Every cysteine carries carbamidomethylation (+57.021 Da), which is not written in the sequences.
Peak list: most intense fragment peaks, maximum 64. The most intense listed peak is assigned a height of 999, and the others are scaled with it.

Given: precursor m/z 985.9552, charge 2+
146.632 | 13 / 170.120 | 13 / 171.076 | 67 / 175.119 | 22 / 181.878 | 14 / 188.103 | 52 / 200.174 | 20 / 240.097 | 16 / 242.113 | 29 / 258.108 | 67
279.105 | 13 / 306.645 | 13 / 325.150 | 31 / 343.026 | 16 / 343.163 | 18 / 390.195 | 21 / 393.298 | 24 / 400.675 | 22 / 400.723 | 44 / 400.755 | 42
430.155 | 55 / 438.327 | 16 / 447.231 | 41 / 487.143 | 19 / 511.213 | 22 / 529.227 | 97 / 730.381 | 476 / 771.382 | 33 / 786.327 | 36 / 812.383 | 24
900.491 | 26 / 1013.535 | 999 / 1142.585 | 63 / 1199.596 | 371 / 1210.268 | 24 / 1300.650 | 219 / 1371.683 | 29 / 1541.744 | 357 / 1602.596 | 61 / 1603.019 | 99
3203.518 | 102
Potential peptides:
1. GDP[Oxidation]GSP[Oxidation]GATGEP[Oxidation]GLP[Oxidation]GLSGQR - 70%
2. other - 30%
Measured neutral mass: 1969.896 Da
Explained peaks:
171.076 internal P[Oxidation]G
175.119 y1+
242.113 internal P[Oxidation]GA
258.108 a3+
343.163 internal P[Oxidation]GAT
430.155 b5+
447.231 y4+
529.227 internal P[Oxidation]GATGE
730.381 y7+
771.382 y16++
900.491 y9+
1013.535 y10+
1142.585 y11+
1199.596 y12+
1300.650 y13+
1371.683 y14+
1541.744 y16+

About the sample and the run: Species of origin: Schistosoma mansoni. The sample: material: esophageal fragment of adult worm; time: adult, 45 days after mouse infection. Enzymatic digestion was performed using trypsin. Instrument of acquisition: Q Exactive HF.